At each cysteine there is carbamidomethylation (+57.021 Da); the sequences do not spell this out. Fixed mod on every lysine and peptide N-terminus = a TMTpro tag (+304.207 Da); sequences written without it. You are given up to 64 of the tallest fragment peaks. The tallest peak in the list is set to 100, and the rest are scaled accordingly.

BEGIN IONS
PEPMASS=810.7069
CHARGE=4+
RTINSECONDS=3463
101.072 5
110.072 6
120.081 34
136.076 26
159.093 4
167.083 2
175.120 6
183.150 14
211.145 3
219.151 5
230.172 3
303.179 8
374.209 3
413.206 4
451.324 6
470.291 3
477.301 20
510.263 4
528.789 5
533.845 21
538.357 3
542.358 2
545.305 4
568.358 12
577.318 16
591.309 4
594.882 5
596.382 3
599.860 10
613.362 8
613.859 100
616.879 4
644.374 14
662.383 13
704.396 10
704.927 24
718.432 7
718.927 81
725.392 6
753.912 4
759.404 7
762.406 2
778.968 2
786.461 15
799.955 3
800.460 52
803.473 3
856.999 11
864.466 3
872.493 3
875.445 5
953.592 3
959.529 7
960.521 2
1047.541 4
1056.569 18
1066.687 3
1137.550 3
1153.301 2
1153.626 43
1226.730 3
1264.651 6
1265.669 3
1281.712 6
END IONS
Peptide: KTDLCPIYIFVQPPSLDVLEQR (confidence 99%)
Molecular formula: C136[13C]14H241N31[15N]4O41S; Calculated monoisotopic mass: 3238.7921 Da; Precursor error: +2.0 ppm; Explained intensity: 73%; Order not shown by the fragments: K1-D3, F10-Q12, L19-E20
Interpreted peaks:
* 175.120 = y1 +R
* 303.179 = y2 +Q
* 545.305 = y4 +LE
* 644.374 = y5 +V
* 759.404 = y6 +D
* 872.493 = y7 +L
* 959.529 = y8 +S
* 1056.569 = y9 +P
* 528.789 = y9++
* 1153.626 = y10 +P
* 577.318 = y10++
* 953.592 = b3 +KTD
* 477.301 = b3++
* 1066.687 = b4 +L
* 533.845 = b4++
* 613.859 = b5++ +C
* 662.383 = b6++ +P
* 718.927 = b7++ +I
* 800.460 = b8++ +Y
* 856.999 = b9++ +I
* 1264.651 = y11-NH3
* 183.150 = int PI-CO
* 211.145 = int PI
* 374.209 = int PIY
* 413.206 = int PSLD
* 101.072 = imm Q
* 120.081 = imm F
* 136.076 = imm Y

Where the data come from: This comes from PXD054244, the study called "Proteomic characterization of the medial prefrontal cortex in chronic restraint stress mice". The biological material was derived from Mus musculus. Sample details: material: medial prefrontal cortex. Protease: trypsin. Mass spectrometer: Orbitrap Fusion Lumos.